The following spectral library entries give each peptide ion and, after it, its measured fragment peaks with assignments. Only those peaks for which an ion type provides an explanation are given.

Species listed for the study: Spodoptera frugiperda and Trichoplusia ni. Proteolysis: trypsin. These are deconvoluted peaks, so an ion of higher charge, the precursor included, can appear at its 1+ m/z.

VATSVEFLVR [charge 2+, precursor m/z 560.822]
120.08:4912 [imm(F)];143.12:1815 [a2];158.09:520 [y1-NH3];171.11:2966 [b2];175.12:1076 [y1];
341.18:641 [b4-H2O];387.27:557 [y3];502.28:2197 [y9-H2O++];534.34:667 [y4];552.30:1142 [prec-NH3++];
663.38:5566 [y5];762.45:5585 [y6];849.48:3501 [y7];950.54:9999 [y8];1021.57:2632 [y9]
ID confidence: 99%

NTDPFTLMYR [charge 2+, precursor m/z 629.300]
120.08:282 [imm(F)];175.12:259 [y1];188.10:876 [a2];199.07:443 [b2-NH3];216.10:1633 [b2];
217.13:272 [internal-PF-CO];245.13:294 [internal-PF];313.12:309 [b3-H2O];469.22:677 [y3];521.76:291 [y8++];
582.31:405 [y4];683.36:978 [y5];830.43:1493 [y6];927.48:9999 [y7];1042.50:2293 [y8]
ID confidence: 99%

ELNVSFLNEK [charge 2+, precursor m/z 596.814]
120.08:118 [imm(F)];129.10:215 [y1-H2O];130.09:112 [y1-NH3];147.11:326 [y1];186.12:1070 [internal-NV-CO];
207.11:173 [internal-SF-CO];214.12:478 [internal-NV];215.14:3862 [a2];216.10:161 [internal-NE-CO];225.12:1459 [b2-H2O];
228.13:546 [internal-LN];235.11:358 [internal-SF];243.13:914 [b2];244.09:392 [internal-NE];258.15:394 [y2-H2O];
276.16:502 [y2];283.14:190 [internal-NVS-H2O];301.15:149 [internal-NVS];339.17:4069 [b3-H2O];348.19:216 [internal-SFL];
357.18:1483 [b3];373.17:734 [y3-NH3];375.20:153 [internal-FLN];390.20:2041 [y3];438.23:390 [b4-H2O];
462.24:327 [internal-SFLN];486.26:328 [y4-NH3];503.28:1694 [y4];525.26:229 [b5-H2O];633.33:175 [y5-NH3];
650.35:2573 [y5];719.37:265 [y6-H2O];720.36:364 [y6-NH3];737.38:9999 [y6];836.45:2519 [y7];
932.49:122 [y8-H2O];933.47:767 [y8-NH3];950.50:4311 [y8];1063.58:129 [y9]
ID confidence: 99%